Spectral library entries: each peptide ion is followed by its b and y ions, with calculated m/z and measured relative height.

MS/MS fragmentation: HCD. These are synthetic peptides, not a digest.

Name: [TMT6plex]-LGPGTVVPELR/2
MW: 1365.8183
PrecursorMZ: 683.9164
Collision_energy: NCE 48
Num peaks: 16
175.119 89 y1
288.203 100 y2
343.254 49 b1
400.276 33 b2
417.246 1 y3
514.298 28 y4
554.350 17 b4
613.367 7 y5
655.398 46 b5
712.435 4 y6
754.466 21 b6
813.483 2 y7
853.534 6 b7
870.504 3 y8
967.557 5 y9
1024.579 10 y10

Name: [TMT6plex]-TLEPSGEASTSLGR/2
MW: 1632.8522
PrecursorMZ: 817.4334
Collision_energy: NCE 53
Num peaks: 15
175.119 41 y1
232.140 13 y2
331.218 100 b1
345.224 6 y3
432.257 7 y4
444.302 34 b2
533.304 3 y5
573.345 48 b3
620.336 1 y6
670.397 3 b4
691.373 5 y7
757.429 5 b5
814.451 6 b6
943.493 3 b7
1061.522 1 y11

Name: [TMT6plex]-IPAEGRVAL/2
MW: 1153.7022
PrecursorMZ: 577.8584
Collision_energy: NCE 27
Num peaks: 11
132.102 2 y1
203.139 4 y2
343.254 100 b1
406.735 3 y8(2+)
427.258 12 b6(2+)
476.793 3 b7(2+)
511.344 2 b3
512.311 9 b8(2+)
515.330 21 y5
640.387 17 b4
812.462 78 y8

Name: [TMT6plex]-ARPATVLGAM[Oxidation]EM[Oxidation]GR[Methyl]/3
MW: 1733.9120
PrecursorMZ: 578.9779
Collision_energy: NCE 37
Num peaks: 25
189.135 28 y1
229.158 20 b2(2+)
246.156 21 y2
301.207 4 b1
313.203 7 b4(2+)
335.138 3 y5(2+)
363.727 31 b5(2+)
370.657 2 y6(2+)
393.191 15 y3
399.168 3 y7(2+)
413.261 48 b6(2+)
455.710 3 y8(2+)
457.308 10 b2
469.803 71 b7(2+)
498.314 68 b8(2+)
522.234 14 y4
533.832 100 b9(2+)
607.350 28 b10(2+)
671.871 27 b11(2+)
797.328 13 y7
825.514 13 b6
910.412 3 y8
938.598 6 b7
995.620 5 b8
1066.657 4 b9

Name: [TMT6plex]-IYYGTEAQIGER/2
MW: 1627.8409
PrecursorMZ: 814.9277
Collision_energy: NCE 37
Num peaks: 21
175.119 77 y1
304.162 3 y2
343.254 100 b1
361.183 12 y3
474.267 12 y4
506.318 50 b2
602.326 5 y5
669.381 20 b3
673.363 42 y6
726.402 17 b4
802.405 10 y7
827.450 19 b5
903.453 9 y8
956.493 39 b6
960.474 41 y9
1027.530 31 b7
1123.538 40 y10
1155.588 26 b8
1286.601 82 y11
1325.694 3 b10
1454.736 12 b11

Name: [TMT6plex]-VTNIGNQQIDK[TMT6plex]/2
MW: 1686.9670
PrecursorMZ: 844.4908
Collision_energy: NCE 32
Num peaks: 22
329.239 45 b1
376.276 100 y1
430.286 18 b2
491.303 28 y2
544.329 36 b3
572.830 1 y8(2+)
604.387 16 y3
657.413 33 b4
680.375 2 y10(2+)
714.435 12 b5
732.445 15 y4
828.478 13 b6
860.504 8 y5
956.536 12 b7
974.547 9 y6
1031.568 44 y7
1084.595 13 b8
1144.652 11 y8
1197.679 10 b9
1258.695 11 y9
1312.706 38 b10
1359.743 28 y10

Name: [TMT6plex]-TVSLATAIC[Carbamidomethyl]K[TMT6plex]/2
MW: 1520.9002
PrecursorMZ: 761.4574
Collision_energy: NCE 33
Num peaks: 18
331.218 87 b1
376.276 64 y1
430.286 83 b2
517.318 77 b3
536.306 100 y2
630.402 69 b4
649.390 58 y3
701.440 77 b5
720.428 54 y4
802.487 61 b6
821.475 72 y5
873.524 43 b7
892.512 90 y6
986.608 47 b8
1005.596 27 y7
1092.628 72 y8
1146.639 14 b9
1191.697 29 y9

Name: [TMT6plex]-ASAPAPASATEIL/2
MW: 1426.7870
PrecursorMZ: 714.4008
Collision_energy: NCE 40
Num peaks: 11
132.102 2 y1
245.186 4 y2
301.207 4 b1
388.239 8 b2
459.276 25 b3
556.329 6 b4
627.366 100 b5
724.419 1 b6
795.456 12 b7
882.488 4 b8
953.525 2 b9

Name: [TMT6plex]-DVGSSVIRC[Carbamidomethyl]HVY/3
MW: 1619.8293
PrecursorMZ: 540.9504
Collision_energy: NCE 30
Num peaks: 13
182.081 5 y1
281.150 7 y2
345.197 2 b1
501.287 1 b3
522.306 4 b8(2+)
588.319 5 b4
602.321 11 b9(2+)
670.851 100 b10(2+)
675.351 5 b5
720.385 5 b11(2+)
734.340 2 y5
774.419 2 b6
847.424 2 y6

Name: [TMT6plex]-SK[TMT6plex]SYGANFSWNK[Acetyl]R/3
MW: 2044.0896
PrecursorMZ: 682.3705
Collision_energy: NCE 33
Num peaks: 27
175.119 55 y1
317.202 12 b1
337.734 22 b2(2+)
345.224 10 y2
381.250 26 b3(2+)
459.267 12 y3
462.781 50 b4(2+)
491.292 41 b5(2+)
526.811 43 b6(2+)
583.832 100 b7(2+)
645.347 25 y4
657.366 59 b8(2+)
700.882 77 b9(2+)
732.379 45 y5
761.492 3 b3
793.922 10 b10(2+)
850.943 25 b11(2+)
864.955 5 y12(2+)
879.447 18 y6
935.996 20 b12(2+)
993.490 13 y7
1064.527 5 y8
1121.549 18 y9
1166.657 3 b7
1284.612 4 y10
1371.644 5 y11
1400.757 3 b9

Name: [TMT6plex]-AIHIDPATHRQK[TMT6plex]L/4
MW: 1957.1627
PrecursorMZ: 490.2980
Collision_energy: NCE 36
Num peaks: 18
276.179 28 b3(2+)
301.207 10 b1
332.721 2 b4(2+)
390.234 33 b5(2+)
393.910 5 y8(3+)
414.291 43 b2
455.793 2 y5(2+)
489.360 1 y2
506.317 6 y6(2+)
515.633 1 y11(3+)
524.803 1 b8(2+)
541.835 8 y7(2+)
551.350 29 b3
590.362 100 y8(2+)
617.418 2 y3
647.875 15 y9(2+)
704.417 4 y10(2+)
779.461 3 b5

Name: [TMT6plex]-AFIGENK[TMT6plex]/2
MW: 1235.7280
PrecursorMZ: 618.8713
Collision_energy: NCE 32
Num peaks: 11
301.207 8 b1
376.276 10 y1
448.276 8 b2
490.319 4 y2
561.360 6 b3
618.381 100 b4
676.383 11 y4
747.424 3 b5
789.467 6 y5
861.467 2 b6
936.535 6 y6